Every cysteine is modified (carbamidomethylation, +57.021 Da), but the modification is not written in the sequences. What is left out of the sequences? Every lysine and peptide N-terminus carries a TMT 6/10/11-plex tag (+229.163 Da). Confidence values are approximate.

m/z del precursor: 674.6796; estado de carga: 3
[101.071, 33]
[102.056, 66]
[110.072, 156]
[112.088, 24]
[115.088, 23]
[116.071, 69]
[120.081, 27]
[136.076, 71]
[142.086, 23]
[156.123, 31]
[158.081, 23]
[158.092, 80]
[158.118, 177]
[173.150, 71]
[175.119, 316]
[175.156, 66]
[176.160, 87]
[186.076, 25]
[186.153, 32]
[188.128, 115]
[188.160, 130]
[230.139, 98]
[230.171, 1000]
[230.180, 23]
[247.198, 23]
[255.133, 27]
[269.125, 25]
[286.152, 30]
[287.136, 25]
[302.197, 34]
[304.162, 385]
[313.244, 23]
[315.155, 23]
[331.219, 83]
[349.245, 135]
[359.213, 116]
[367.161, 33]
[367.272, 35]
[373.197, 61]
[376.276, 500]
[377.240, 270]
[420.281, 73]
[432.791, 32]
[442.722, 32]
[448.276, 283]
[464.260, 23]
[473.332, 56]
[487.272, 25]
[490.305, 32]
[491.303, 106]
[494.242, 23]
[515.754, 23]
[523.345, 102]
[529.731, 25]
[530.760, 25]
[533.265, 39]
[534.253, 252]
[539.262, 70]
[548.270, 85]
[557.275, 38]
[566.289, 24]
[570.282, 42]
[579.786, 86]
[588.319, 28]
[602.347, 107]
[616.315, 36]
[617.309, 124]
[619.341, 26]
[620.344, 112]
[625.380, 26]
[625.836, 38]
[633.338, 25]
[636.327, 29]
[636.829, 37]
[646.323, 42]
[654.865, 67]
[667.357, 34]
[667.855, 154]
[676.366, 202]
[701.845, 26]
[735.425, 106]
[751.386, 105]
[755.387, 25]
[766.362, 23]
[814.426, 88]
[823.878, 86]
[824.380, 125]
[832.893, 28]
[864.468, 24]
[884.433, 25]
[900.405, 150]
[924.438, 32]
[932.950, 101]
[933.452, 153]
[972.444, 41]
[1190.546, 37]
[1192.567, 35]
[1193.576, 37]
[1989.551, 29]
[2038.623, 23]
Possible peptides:
1. EQEREEQLMEDK (99%)
Modifications: only the fixed ones | Elemental formula: C78[13C]8H142N20[15N]2O31S | Theoretical neutral mass: 2021.0141 Da | Matched intensity: 33% | Cleavages seen: 9 of 11 | Precursor neutral mass: 2021.017 Da
Fragment matches:
- 101.07: imm Q
- 102.06: imm E
- 112.09: imm R-17
- 230.17: whole tag
- 331.22: a1
- 359.21: b1
- 376.28: y1
- 442.72: b5-17^2
- 487.27: b2
- 491.30: y2
- 515.75: b6^2
- 579.79: b7^2
- 588.32: a3
- 616.32: b3
- 620.34: y3
- 636.33: b8^2
- 636.83: b8^2 13C
- 701.85: b9^2
- 751.39: y4
- 755.39: b4-17
- 766.36: b10^2
- 823.88: b11^2
- 824.38: b11^2 13C
- 864.47: y5
- 884.43: b5-17
Probable co-eluting peptide: FAPGPDTEER, charge 2, m/z 674.34; its peaks: y1 175.12, y2 304.16, b2 448.28, y4 534.25, b4 602.35, b6 814.43, y8 900.41

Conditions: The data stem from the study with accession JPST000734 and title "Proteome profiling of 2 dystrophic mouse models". The origin of the sample is Mus musculus. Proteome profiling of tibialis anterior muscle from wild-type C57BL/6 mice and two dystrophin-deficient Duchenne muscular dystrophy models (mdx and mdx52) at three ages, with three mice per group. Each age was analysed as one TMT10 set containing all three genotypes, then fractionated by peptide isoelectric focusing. Proteins were digested with trypsin. Instrument used: Q Exactive. Fragmentation used: HCD.